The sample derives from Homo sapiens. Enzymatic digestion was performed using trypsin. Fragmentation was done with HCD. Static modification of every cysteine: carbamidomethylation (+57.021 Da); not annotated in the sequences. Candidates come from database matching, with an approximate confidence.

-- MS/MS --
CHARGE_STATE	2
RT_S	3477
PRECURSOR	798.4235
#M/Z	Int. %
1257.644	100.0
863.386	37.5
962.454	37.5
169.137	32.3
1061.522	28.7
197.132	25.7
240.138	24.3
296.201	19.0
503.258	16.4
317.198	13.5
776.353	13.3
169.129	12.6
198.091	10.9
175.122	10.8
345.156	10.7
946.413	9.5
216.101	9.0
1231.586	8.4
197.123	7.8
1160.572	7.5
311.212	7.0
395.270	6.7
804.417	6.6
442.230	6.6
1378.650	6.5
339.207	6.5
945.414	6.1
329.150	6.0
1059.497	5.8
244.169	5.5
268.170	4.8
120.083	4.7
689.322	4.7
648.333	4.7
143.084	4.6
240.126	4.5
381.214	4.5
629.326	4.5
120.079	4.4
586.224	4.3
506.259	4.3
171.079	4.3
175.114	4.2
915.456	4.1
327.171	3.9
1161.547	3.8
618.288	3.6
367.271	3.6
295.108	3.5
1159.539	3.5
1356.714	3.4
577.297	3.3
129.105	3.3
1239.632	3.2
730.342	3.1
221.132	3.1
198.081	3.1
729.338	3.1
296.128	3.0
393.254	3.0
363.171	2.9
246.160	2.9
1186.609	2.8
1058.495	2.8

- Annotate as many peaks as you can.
  y13 at 1257.644, y9 at 863.386, y10 at 962.454, y11 at 1061.522, b3 at 240.138, y5 at 503.258, y3 at 317.198, y8 at 776.353, y1 at 175.122, b4 at 339.207, y7 at 689.322, b2 at 143.084, y13^2 at 629.326, y6 at 618.288, y14 at 1356.714, y13-H2O at 1239.632, y2 at 246.160

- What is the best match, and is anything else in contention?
  AAPVPVVVSSADADAAR
Certainty: 99%

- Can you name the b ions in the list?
  b2, b3 and b4.

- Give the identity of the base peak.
  Peak m/z 1257.644 -> y13: the last 13 residues (PVVVSSADADAAR), charge 1+.

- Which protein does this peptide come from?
  Serine/threonine-protein kinase LMTK3 (LMTK3, Q96Q04), residues 1308 to 1324.

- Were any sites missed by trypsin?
  The peptide contains none.